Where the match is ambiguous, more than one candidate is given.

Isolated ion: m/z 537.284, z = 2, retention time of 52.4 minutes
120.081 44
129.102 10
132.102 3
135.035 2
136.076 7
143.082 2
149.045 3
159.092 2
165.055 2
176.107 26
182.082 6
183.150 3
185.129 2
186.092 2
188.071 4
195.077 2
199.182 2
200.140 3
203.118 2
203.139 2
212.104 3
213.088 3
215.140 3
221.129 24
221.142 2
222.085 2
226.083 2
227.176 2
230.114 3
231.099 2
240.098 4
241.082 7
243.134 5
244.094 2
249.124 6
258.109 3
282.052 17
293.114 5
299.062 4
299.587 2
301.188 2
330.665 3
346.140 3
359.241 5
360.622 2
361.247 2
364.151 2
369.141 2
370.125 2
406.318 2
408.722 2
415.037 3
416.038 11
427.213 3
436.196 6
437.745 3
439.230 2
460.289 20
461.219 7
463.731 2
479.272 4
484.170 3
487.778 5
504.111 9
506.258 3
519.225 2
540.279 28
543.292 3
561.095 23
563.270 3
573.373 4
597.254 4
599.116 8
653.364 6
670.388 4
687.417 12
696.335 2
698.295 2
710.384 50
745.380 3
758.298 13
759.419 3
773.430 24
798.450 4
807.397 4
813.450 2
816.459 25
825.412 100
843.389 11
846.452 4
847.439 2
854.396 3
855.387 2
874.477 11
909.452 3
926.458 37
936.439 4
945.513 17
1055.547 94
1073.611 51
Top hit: QEENITRAL (probable)
PTMs: none; Chemical formula: C44H76N14O17; Cleavages seen: 7 of 8; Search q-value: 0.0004; Residues whose order the peaks leave open: Q1-E2
Explained peaks: y(1) at 132.102; y(2) at 203.139; y(3) at 359.241; y(4) at 460.289; y(5) at 573.373; y(6) at 687.417; y(7) at 816.459; b(2) at 258.109; y(2)-H2O at 185.129; y(6)-NH3 at 670.388; y(7)-H2O at 798.450; b(2)-H2O at 240.098; b(2)-NH3 at 241.082; b(3)-H2O at 369.141; b(3)-NH3 at 370.125; b(4)-NH3 at 484.170; b(5)-NH3 at 597.254; b(6)-NH3 at 698.295; b(7)-NH3 at 854.396; b(7)-H2O++ at 427.213; a(2) at 230.114

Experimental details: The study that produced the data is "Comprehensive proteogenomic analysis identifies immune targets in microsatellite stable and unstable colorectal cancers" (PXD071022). The sample comes from Homo sapiens. Experimental condition: material: primary tumor tissue (colon); clinical group: colorectal signet ring cell carcinoma; extract: HLA class I peptides (W6/32 immunoprecipitation). Prep note: protease digestion skipped. Mass spectrometer: Orbitrap Ascend.